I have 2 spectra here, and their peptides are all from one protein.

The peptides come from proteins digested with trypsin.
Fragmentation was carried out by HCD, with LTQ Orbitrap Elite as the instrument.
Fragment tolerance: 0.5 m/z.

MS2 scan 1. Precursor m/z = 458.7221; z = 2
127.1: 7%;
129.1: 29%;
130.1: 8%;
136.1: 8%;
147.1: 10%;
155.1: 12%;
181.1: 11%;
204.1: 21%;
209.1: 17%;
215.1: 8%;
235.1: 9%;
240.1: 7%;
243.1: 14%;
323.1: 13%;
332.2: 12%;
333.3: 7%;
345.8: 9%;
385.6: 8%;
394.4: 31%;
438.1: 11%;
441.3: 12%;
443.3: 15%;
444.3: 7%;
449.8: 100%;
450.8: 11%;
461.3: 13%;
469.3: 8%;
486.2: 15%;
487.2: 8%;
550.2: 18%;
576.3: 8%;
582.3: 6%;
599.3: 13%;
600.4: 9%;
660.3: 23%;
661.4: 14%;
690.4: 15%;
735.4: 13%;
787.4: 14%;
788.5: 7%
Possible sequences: {"EPNDEKGK": "almost certain"}
Fragment annotation: {"129.1": "y1-18", "147.1": "y1", "204.1": "y2", "209.1": "b2-18", "323.1": "b3-18", "332.2": "y3", "345.8": "y6^2", "394.4": "y7^2", "438.1": "b4-18", "443.3": "y4-18", "449.8": "parent-18^2", "461.3": "y4", "576.3": "y5", "690.4": "y6", "787.4": "y7", "788.5": "y7+i"}

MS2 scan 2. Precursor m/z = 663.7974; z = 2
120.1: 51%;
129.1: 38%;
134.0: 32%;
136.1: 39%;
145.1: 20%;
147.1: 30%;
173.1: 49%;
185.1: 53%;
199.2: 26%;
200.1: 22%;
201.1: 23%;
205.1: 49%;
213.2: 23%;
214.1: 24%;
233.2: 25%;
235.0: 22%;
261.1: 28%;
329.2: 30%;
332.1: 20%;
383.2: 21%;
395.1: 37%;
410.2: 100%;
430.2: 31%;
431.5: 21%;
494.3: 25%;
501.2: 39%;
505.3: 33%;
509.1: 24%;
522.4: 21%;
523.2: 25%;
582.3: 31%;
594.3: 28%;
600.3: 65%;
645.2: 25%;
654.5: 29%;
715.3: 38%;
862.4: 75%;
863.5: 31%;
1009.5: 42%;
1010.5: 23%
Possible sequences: {"TAQEAVDFM(+15.99)IAD": "almost certain"}
Fragment annotation: {"120.1": "immonium F", "134.0": "y1", "145.1": "a2", "173.1": "b2", "205.1": "y2", "430.2": "b4", "501.2": "b5", "582.3": "b6-18", "594.3": "y5-18", "600.3": "b6", "715.3": "b7", "862.4": "b8", "863.5": "b8+i", "1009.5": "b9", "1010.5": "b9+i"}

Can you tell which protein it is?
Extracellular solute-binding protein family 1 (Ccel_2112, B8I424, Ruminiclostridium cellulolyticum).

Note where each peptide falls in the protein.
EPNDEKGK (302-309), TAQEAVDFMIAD (429-440).

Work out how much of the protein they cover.
The peptides cover 20 of the 449 residues, i.e. 4%.